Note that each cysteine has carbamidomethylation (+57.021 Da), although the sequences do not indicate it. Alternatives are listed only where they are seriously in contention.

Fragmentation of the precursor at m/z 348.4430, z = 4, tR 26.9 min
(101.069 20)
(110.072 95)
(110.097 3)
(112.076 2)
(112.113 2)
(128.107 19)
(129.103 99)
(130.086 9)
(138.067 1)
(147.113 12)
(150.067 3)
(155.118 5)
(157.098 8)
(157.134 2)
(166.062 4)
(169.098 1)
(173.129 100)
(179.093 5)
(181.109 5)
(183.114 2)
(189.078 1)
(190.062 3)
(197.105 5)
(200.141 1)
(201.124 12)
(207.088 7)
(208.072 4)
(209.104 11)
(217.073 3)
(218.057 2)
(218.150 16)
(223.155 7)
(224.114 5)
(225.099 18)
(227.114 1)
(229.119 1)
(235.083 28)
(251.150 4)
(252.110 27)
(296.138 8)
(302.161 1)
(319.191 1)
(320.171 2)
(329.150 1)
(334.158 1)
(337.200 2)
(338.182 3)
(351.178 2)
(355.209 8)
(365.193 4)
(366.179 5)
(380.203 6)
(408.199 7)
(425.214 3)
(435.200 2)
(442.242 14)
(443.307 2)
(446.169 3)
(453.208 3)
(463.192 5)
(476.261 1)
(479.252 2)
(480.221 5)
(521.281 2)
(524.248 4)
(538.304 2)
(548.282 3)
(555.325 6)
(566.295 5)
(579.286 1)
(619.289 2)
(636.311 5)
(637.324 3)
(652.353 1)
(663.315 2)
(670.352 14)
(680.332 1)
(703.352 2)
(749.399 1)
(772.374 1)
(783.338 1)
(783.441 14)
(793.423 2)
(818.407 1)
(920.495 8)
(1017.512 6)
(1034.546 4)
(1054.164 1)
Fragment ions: 147.11 y1, 218.15 y2, 355.21 y3, 442.24 y4, 555.33 y5, 670.35 y6, 783.44 y7, 920.50 y8, 1034.55 y9, 201.12 b2, 129.10 y1-H2O, 130.09 y1-NH3, 200.14 y2-H2O, 337.20 y3-H2O, 338.18 y3-NH3, 425.21 y4-NH3, 538.30 y5-NH3, 1017.51 y9-NH3, 183.11 b2-H2O, 173.13 a2, 157.10 internal VG, 181.11 internal HA-CO, 197.11 internal SH-CO, 207.09 internal SH-H2O, 209.10 internal HA, 223.16 internal HI-CO, 224.11 internal NH-CO, 225.10 internal SH, 229.12 internal ID, 251.15 internal HI, 252.11 internal NH, 296.14 internal SHA, 351.18 internal VNH, 365.19 internal NHI, 366.18 internal HID, 408.20 internal GVNH, 453.21 internal DISH, 480.22 internal NHID, 110.07 immonium H
Best hit: TVGVNHIDISHAK
Posterior probability: 0.99
Close rivals: none found
PTMs: none; Chemical formula: C60H99N19O19; Calculated monoisotopic mass: 1389.7365 Da; Mass error: +4.6 ppm; Intensity explained: 76%; Bonds covered: 10 of 12; Neutral mass: 1389.743 Da; Order taken from the database: T1-V2, G3-V4

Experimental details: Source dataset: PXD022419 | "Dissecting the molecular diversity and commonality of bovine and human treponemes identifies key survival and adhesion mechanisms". Sample details: material: cell pellet. The digest was prepared with trypsin. Run on Q Exactive.